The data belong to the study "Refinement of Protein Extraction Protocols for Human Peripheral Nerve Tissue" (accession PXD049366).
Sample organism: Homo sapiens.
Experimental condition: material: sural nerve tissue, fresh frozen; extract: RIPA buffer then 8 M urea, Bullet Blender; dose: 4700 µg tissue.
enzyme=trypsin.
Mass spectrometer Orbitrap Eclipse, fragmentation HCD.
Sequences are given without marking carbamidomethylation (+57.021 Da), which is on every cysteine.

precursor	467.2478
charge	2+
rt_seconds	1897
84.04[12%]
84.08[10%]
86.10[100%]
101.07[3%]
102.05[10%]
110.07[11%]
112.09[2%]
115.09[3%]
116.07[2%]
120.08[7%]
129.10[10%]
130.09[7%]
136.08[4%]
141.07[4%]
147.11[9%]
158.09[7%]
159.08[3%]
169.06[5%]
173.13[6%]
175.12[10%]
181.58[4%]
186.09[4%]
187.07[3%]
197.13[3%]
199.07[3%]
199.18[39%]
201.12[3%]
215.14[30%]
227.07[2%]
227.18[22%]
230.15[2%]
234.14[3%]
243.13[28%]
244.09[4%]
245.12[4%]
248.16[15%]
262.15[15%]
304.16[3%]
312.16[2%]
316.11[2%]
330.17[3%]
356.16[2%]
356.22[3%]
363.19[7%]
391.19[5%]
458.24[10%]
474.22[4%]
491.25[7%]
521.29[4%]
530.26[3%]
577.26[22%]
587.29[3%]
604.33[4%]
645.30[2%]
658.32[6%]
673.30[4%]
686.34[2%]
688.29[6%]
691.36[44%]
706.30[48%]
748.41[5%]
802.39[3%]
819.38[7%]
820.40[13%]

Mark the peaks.
84.04 (imm(E-H2O)) | 84.08 (imm(K-NH3)) | 86.10 (imm(L/I)) | 101.07 (imm(Q)) | 102.05 (imm(E)) | 129.10 (y1-H2O) | 130.09 (y1-NH3) | 147.11 (y1) | 173.13 (int(SL-CO)) | 201.12 (int(SL)) | 215.14 (a2) | 230.15 (y2-H2O) | 243.13 (b2) | 244.09 (int(QD)) | 248.16 (y2) | 312.16 (b3-H2O) | 330.17 (b3) | 363.19 (y3) | 458.24 (precursor-H2O^2) | 474.22 (y4-NH3) | 491.25 (y4) | 604.33 (y5) | 686.34 (b6) | 691.36 (y6)

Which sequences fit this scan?
* LESLQDTK [0.99]